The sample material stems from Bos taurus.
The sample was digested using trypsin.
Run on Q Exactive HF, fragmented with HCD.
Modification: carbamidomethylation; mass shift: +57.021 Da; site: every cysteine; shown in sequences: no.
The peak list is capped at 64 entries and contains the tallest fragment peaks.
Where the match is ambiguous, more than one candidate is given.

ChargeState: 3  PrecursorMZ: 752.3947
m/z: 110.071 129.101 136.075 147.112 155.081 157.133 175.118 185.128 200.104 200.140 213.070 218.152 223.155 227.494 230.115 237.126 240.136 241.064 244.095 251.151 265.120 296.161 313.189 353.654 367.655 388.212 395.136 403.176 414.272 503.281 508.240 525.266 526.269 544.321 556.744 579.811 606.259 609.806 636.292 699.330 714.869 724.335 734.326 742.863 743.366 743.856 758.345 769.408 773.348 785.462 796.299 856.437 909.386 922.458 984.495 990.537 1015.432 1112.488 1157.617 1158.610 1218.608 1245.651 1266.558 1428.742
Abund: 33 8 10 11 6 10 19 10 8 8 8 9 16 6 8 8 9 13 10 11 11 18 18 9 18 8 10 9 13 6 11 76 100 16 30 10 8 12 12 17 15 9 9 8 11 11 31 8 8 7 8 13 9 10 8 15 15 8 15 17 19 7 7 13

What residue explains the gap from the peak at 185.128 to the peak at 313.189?
The spacing comes out at 128.061. That corresponds to glutamine (Q), residue mass 128.059.

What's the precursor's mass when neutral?
2254.162 Da [(m/z − 1.00728) × 3].

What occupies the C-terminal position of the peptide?
It is lysine (K).

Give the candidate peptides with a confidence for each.
#1 LAQVNEATPLPHQSPEEPVAK (0.99)

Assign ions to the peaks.
  110.071 H immonium
  129.101 y1-H2O
  147.112 y1
  157.133 a2
  185.128 b2
  200.140 y2-H2O
  218.152 y2
  296.161 b3-NH3
  313.189 b3
  414.272 y4
  609.806 y11++
  714.869 y13++
  769.408 y7
  856.437 y8
  922.458 y17++
  984.495 y9
  1218.608 y11
  1428.742 y13

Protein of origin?
MYB binding protein 1a (MYBBP1A, E1BKX3), residues 1281 to 1301.

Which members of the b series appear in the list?
b2 and b3.

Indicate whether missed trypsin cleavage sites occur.
Missed cleavages: none.

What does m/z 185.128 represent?
The peak at m/z 185.128 is b2: the first 2 residues (LA), charge 1+.